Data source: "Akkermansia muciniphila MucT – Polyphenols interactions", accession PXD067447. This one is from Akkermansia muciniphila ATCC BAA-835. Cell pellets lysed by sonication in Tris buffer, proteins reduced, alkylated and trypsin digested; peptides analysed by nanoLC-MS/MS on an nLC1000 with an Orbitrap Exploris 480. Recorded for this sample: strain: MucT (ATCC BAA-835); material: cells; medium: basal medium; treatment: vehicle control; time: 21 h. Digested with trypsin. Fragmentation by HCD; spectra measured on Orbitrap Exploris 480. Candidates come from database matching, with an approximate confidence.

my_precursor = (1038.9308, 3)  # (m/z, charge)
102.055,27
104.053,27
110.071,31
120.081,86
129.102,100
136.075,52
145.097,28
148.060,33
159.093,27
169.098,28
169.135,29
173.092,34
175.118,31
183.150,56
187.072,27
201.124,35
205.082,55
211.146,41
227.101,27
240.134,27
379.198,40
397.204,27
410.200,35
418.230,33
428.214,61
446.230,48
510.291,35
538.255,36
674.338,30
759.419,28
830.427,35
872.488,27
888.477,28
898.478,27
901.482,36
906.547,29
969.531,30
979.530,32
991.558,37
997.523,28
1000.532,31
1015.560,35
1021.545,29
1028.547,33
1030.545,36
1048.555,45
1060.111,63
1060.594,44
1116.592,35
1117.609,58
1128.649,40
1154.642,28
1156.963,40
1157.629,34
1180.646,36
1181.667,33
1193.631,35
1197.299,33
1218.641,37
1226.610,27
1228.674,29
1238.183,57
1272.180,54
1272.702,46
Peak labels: y1+ = 175.12, y16++ = 898.48, y19++ = 1060.11, y22++ = 1180.65, y23++ = 1238.18, b4-NH3+ = 397.20, b5-NH3+ = 510.29, b10-NH3+ = 979.53, imm E = 102.06
Shortlist:
* QLATLIDAGLPLLQSLN(deam)VLAKQEANPNLR (confidence 10%)
* QLATLIDAGLPLLQSLNVLAKQEAN(deam)PNLR (confidence 10%)
* QLATLIDAGLPLLQSLNVLAKQ(deam)EANPNLR (confidence 10%)
* QLATLIDAGLPLLQ(deam)SLNVLAKQEANPNLR (confidence 5%)
Precursor neutral mass: 3113.771 Da